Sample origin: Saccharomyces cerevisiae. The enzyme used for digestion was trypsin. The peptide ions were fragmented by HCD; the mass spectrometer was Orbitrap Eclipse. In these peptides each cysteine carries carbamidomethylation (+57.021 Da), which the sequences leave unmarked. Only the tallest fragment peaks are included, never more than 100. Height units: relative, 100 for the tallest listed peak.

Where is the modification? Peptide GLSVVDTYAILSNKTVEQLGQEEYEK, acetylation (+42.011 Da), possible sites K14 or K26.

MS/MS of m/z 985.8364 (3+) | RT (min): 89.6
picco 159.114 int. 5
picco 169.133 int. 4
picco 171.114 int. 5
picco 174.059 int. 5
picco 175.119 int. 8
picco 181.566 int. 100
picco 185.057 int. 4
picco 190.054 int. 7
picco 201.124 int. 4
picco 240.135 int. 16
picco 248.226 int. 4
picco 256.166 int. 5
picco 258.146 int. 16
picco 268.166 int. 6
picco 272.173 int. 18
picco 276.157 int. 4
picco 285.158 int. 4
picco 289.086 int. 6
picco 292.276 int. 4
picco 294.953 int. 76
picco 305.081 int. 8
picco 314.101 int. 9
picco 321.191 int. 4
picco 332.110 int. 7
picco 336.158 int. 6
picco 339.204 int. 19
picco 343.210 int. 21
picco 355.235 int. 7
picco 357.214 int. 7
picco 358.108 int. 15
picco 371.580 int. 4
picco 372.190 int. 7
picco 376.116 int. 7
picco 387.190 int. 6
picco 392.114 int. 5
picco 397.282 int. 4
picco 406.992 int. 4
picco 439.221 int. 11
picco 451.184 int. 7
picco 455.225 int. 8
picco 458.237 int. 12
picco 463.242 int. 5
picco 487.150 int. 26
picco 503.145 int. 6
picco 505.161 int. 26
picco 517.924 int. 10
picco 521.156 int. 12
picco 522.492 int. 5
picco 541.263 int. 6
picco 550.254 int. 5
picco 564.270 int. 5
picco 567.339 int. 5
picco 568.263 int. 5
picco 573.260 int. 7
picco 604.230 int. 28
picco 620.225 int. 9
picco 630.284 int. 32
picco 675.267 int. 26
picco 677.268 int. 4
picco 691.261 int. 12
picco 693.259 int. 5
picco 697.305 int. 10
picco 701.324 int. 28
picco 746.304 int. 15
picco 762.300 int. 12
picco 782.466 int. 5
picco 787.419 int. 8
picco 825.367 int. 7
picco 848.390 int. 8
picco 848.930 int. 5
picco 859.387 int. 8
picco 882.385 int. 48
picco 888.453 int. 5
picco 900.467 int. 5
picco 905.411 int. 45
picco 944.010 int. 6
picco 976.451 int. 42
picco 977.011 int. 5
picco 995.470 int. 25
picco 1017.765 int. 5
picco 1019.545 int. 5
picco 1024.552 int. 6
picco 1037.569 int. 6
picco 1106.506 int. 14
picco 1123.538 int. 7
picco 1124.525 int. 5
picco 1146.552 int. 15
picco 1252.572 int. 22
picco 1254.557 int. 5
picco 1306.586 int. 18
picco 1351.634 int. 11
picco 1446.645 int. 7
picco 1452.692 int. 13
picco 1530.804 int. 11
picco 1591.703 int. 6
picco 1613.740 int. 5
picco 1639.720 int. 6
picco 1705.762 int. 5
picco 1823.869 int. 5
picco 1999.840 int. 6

K14 is the modified position, so the peptide reads GLSVVDTYAILSNK(ac)TVEQLGQEEYEK. K14 fits y7 at 882.385, y8 at 995.470 and y10 at 1252.572; the alternative, K26, fails to.

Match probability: 0.99
Annotated peaks: 276.16 = y2, 439.22 = y3, 568.26 = y4, 697.31 = y5, 825.37 = y6, 882.39 = y7, 995.47 = y8, 1123.54 = y9, 1252.57 = y10, 1351.63 = y11, 1452.69 = y12, 1823.87 = y15, 171.11 = b2, 258.15 = b3, 357.21 = b4, 1019.55 = b10, 1037.57 = b19^2+, 550.25 = y4-H2O, 1106.51 = y9-NH3, 240.14 = b3-H2O, 339.20 = b4-H2O, 888.45 = b9-H2O, 336.16 = internal-TYA, 372.19 = internal-SNK(ac), 451.18 = internal-DTYA